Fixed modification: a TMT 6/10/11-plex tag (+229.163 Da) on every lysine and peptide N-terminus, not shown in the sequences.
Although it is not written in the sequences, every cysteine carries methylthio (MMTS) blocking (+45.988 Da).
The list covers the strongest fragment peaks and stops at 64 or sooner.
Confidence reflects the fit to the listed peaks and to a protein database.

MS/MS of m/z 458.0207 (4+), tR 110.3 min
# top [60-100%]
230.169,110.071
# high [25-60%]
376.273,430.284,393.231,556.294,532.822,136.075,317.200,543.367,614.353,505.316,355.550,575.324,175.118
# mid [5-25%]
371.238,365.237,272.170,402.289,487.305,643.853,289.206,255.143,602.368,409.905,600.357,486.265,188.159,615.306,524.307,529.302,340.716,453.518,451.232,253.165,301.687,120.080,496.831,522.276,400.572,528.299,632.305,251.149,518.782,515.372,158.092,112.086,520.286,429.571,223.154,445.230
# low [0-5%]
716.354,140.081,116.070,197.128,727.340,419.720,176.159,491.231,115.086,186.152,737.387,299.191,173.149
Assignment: SLLHLRDYPEK
Estimated confidence: 99%
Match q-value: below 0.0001; Order not fixed by the main ion series: R6-D7
Interpreted peaks:
imm(H) 110.07
imm(R-NH3) 112.09
imm(Y) 136.08
int. LH-CO 223.15
intact tag 230.17
int. LH 251.15
y(2)²⁺ 253.17
a(1) 289.21
y(3)²⁺ 301.69
b(1) 317.20
b(4)²⁺ 340.72
b(7)³⁺ 355.55
y(1) 376.27
a(2) 402.29
b(8)³⁺ 409.91
y(8)³⁺ 429.57
b(2) 430.28
prec-H2O⁴⁺ 453.52
y(2)-H2O 487.31
y(2) 505.32
a(3) 515.37
y(6)²⁺ 518.78
int. HLRD 522.28
b(7)-NH3²⁺ 524.31
b(7)²⁺ 532.82
b(3) 543.37
y(7)²⁺ 575.32
y(3) 602.37
b(8)²⁺ 614.35
y(8)²⁺ 643.85
Likely also present: YYPTEDVPR (3+, m/z 456.90): y(1) 175.12, y(2) 272.17, y(3) 371.24, y(4) 486.27, b(2) 556.29, y(5) 615.31, y(6) 716.35

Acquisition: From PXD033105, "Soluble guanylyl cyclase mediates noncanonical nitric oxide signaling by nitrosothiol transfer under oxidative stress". The study's record names Mus musculus and Rattus norvegicus. Peptides were generated by digestion with trypsin. The instrument was Q Exactive HF.